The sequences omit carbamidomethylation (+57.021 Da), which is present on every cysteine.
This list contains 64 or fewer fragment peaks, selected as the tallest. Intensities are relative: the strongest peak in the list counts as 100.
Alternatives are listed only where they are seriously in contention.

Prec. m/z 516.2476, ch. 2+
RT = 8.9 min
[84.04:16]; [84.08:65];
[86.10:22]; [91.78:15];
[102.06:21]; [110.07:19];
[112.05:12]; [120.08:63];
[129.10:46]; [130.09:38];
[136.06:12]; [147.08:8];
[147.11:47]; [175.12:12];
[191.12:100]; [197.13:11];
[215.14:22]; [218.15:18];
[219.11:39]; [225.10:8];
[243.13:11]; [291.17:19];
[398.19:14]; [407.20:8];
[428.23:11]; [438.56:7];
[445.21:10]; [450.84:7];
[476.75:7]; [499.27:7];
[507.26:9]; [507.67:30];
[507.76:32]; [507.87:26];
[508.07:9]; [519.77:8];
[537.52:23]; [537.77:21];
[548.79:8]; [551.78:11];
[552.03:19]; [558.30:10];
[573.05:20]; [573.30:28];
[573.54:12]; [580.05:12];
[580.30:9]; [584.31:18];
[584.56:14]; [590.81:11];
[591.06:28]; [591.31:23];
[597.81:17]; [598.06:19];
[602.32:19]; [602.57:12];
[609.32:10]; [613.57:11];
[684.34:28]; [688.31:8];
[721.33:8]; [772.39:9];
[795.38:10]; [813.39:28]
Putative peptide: AFEGQAHSGK (very strong)
PTMs: none; Precursor mass error: -2.5 ppm; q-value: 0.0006; Taxon: Mus musculus; Neutral mass: 1030.481 Da; Order not fixed by the main ion series: A1-F2, G4-Q5, S8-G9
Ion assignments:
y(1)	147.11
y(3)	291.17
y(4)	428.23
y(5)	499.27
y(7)	684.34
y(8)	813.39
y(8)^2+	407.20
b(2)	219.11
y(1)-18	129.10
y(1)-17	130.09
y(8)-18	795.38
y(8)-18^2+	398.19
a(2)	191.12
imm. E-18	84.04
imm. K-17	84.08
imm. E	102.06
imm. H	110.07
imm. F	120.08

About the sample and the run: Sampled organism(s): Mus musculus. The peptides result from digestion with trypsin. Instrument: Q Exactive; fragmentation: HCD.